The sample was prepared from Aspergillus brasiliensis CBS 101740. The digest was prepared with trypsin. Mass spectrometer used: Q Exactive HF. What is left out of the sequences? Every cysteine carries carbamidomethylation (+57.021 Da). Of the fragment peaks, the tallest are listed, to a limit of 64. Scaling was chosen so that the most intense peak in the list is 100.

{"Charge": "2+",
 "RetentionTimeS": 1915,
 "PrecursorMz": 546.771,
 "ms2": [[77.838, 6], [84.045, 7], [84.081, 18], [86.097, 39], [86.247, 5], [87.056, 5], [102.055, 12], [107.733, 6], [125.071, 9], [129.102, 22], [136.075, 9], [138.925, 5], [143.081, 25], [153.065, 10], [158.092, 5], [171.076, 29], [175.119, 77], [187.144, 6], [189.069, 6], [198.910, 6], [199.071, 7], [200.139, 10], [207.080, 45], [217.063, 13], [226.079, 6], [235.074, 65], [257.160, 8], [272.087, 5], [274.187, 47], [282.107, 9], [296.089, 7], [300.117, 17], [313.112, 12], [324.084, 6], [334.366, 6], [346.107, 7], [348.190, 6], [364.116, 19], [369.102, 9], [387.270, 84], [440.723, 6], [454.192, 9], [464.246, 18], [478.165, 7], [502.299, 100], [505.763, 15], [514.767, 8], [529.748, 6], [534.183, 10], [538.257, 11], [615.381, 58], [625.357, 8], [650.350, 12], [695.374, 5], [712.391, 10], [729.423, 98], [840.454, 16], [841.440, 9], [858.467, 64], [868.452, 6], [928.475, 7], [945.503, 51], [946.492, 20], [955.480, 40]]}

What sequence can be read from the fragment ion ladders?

Since the precursor at m/z 546.771 has charge 2+, its neutral mass is 1091.527 Da.

y series, read from the C-terminus, starting from water plus a proton (19.018):
y1 175.119: +156.101 = R
y2 274.187: +99.068 = V
y3 387.270: +113.083 = L/I
y4 502.299: +115.029 = D
y5 615.381: +113.082 = L/I
y6 729.423: +114.042 = N
y7 858.467: +129.044 = E
y8 945.503: +87.036 = S
From the last y ion to the whole peptide (MH+): 147.03 = M(+15.99)

b ions in order from the N-terminus, measured from a proton (1.007):
b2 235.074: +234.067 = a gap (could be M(+15.99) + S, in either order)
b3 364.116: +129.042 = E
b4 478.165: +114.049 = N

Calculated mass 1091.528 Da; matched peptide M[+15.9949]SENLDIVR. The masses do not tell L from I, so that choice is not read from the ladders.

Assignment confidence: almost certain, 99%
Explained peaks: 502.299: y(4), 729.423: y(6), 387.270: y(3), 175.119: y(1), 235.074: b(2), 858.467: y(7), 615.381: y(5), 945.503: y(8), 274.187: y(2), 207.080: a(2), 86.097: immonium L/I, 171.076: b(2)-CH4SO, 364.116: b(3), 464.246: y(8)-H2O++, 300.117: b(3)-CH4SO, 840.454: y(7)-H2O, 217.063: b(2)-H2O, 102.055: immonium E, 538.257: prec-NH3++, 712.391: y(6)-NH3, 841.440: y(7)-NH3, 257.160: y(2)-NH3, 928.475: y(8)-NH3, 84.045: immonium E-H2O, 478.165: b(4), 346.107: b(3)-H2O, 87.056: immonium N, 158.092: y(1)-NH3